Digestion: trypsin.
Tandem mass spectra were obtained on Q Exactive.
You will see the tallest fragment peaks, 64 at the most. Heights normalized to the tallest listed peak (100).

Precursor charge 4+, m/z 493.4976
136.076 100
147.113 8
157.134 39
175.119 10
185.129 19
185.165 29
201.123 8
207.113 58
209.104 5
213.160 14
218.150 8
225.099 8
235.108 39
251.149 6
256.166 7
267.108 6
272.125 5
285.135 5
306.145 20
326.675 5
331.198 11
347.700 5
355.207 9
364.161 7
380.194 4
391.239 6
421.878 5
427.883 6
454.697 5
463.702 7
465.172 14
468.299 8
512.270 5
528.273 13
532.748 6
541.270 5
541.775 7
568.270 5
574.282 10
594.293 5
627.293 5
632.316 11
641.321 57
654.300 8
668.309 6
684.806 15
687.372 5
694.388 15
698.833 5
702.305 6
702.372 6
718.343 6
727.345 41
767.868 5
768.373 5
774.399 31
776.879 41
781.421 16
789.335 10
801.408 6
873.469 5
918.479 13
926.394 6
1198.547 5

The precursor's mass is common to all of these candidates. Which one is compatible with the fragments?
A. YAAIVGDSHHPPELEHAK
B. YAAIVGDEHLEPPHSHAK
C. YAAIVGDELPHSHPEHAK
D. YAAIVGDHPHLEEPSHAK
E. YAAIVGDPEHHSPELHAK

YAAIVGDPEHHSPELHAK, option E.

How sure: confident, 99%
Annotation: 147.113 [y1 +K], 218.150 [y2 +A], 355.207 [y3 +H], 694.388 [y6 +PEL], 347.700 [y6++], 781.421 [y7 +S], 918.479 [y8 +H], 528.273 [y9++ +H], 641.321 [y11++ +PE], 427.883 [y11+++], 698.833 [y12++ +D], 727.345 [y13++ +G], 776.879 [y14++ +V], 235.108 [b2 +YA], 306.145 [b3 +A], 201.123 [y2-NH3], 632.316 [y11-H2O++], 718.343 [y13-H2O++], 767.868 [y14-H2O++], 768.373 [y14-NH3++], 207.113 [a2], 157.134 [int(AI-CO)], 185.129 [int(AI)], 185.165 [int(IV-CO)], 209.104 [int(HA)], 213.160 [int(IV)], 225.099 [int(HS)], 251.149 [int(LH)], 256.166 [int(AAI)], 267.108 [int(EH)], 272.125 [int(VGD)], 364.161 [int(PEH)], 380.194 [int(ELH)], 136.076 [imm(Y)]